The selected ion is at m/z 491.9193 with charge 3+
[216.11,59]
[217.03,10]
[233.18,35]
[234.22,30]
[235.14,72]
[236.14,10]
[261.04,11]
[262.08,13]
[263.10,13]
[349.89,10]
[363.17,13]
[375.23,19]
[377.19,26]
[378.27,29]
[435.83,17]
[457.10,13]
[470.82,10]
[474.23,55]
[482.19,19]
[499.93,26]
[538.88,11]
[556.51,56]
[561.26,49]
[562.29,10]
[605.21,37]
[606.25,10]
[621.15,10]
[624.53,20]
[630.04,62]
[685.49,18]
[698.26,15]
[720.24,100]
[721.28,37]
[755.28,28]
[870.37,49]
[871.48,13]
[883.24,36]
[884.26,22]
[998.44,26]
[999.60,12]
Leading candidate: SQFLQN[+0.9840]GHSVLSR [very high, 98%]
Modified residues: deamidation on N6
Molecular formula: C63H100N20O21
Share of listed intensity explained: 52%
Bonds covered: 10 of 12
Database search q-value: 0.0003
Order not fixed by the main ion series: S1-Q2, S12-R13
Identified fragments: y11(2+) at 630.04, b2 at 216.11, y10(2+) at 556.51, y4 at 474.23, y5 at 561.26, y8 at 870.37, y7(2+) at 378.27, y7 at 755.28, y9 at 998.44, y9(2+) at 499.93, y3 at 375.23, y8(2+) at 435.83, y6 at 698.26, y2 at 262.08, y8 iso1 at 871.48, b3 at 363.17, b8(2+) at 457.10, y9 iso1 at 999.60, y5 iso1 at 562.29, y6(2+) at 349.89

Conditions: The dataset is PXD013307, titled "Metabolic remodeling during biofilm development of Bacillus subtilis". The biological source of the sample is Bacillus subtilis subsp. subtilis NCIB 3610 = ATCC 6051 = DSM 10. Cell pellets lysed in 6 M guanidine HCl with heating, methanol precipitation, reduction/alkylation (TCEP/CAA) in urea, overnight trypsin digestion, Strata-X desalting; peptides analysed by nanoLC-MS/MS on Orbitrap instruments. Recorded for this sample: strain: NCIB 3610; material: pellicle biofilm cells; time: 28 h. The sample was digested using trypsin. Precursors were fragmented using HCD. The fragment scans are low resolution (about ±0.5 m/z).